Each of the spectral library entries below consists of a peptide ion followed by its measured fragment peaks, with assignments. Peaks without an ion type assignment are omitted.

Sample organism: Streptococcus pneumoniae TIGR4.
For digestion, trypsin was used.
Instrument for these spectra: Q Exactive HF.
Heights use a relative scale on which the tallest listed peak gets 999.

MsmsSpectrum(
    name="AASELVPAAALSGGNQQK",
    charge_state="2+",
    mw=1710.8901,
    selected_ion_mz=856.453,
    mz_values=[143.080, 169.095, 212.100, 213.160, 230.113, 240.136, 270.107, 288.118, 311.169, 330.167, 331.164, 341.142, 359.156, 385.217, 401.203, 444.246, 454.226, 472.242, 511.290, 517.274, 553.298, 571.307, 574.291, 631.320, 701.319, 718.353, 831.430, 885.453, 902.456, 1124.560, 1141.602, 1240.663],
    intensity_values=[43, 47, 55, 50, 64, 120, 81, 66, 135, 242, 68, 182, 149, 58, 117, 131, 177, 160, 47, 40, 55, 52, 87, 144, 49, 265, 110, 49, 100, 139, 999, 67],
    assignment=["b2", "int(PA)", "b3-H2O", "int(LV)", "b3", "int(PAA)", "int(ASE-H2O)", "int(ASE)", "int(PAAA)", "int(SEL)", "a4", "b4-H2O", "b4", "y3-H2O", "int(ASEL)", "a5", "b5-H2O", "b5", "int(PAAALS)", "y4", "b6-H2O", "b6", "y5", "y6", "y7-NH3", "y7", "y8", "y9-NH3", "y9", "y12-NH3", "y12", "y13"]
)
Certainty: 99%